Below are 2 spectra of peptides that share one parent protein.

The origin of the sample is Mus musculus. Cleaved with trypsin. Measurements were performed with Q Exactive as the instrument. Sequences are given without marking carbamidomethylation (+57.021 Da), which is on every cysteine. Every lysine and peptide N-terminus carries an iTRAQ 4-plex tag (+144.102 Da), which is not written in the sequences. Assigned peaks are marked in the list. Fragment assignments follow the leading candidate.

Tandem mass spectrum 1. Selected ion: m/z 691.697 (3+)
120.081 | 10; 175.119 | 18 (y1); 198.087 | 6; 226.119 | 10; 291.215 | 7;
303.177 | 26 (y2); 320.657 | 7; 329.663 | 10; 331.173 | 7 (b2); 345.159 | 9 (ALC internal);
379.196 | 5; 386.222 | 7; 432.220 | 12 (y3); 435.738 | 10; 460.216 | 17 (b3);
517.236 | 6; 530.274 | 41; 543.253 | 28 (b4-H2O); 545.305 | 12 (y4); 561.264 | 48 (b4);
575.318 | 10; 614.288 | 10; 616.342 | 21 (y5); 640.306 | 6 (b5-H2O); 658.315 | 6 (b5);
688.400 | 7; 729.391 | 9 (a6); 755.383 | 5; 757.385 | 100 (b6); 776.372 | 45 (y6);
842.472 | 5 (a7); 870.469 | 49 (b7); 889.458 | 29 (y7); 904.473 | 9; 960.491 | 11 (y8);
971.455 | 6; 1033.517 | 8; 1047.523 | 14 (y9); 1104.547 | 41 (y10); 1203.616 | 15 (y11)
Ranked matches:
  GEETPVIVGSALCALEQR | firm

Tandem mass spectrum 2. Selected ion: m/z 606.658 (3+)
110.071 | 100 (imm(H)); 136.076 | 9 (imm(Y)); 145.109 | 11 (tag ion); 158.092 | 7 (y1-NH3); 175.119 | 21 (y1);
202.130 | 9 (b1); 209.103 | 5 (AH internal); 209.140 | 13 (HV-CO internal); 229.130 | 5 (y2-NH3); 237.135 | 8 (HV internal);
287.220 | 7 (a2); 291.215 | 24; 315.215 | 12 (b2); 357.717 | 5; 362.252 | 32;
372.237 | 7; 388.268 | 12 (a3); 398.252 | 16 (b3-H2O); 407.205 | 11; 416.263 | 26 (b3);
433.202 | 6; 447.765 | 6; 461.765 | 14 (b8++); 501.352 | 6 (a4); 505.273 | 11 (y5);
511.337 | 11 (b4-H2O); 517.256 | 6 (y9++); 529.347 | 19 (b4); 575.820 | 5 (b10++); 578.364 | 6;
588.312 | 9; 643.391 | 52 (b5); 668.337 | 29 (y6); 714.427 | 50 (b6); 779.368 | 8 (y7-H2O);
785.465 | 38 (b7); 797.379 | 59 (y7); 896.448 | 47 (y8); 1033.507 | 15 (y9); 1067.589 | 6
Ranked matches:
  GITINAAHVEYSTAAR | firm

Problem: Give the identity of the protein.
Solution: Elongation factor Tu, mitochondrial (Tufm, Q8BFR5).

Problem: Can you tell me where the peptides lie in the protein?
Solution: GITINAAHVEYSTAAR (105-120), GEETPVIVGSALCALEQR (210-227).

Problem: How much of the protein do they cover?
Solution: Sequence coverage is 8% (34 of 452 residues).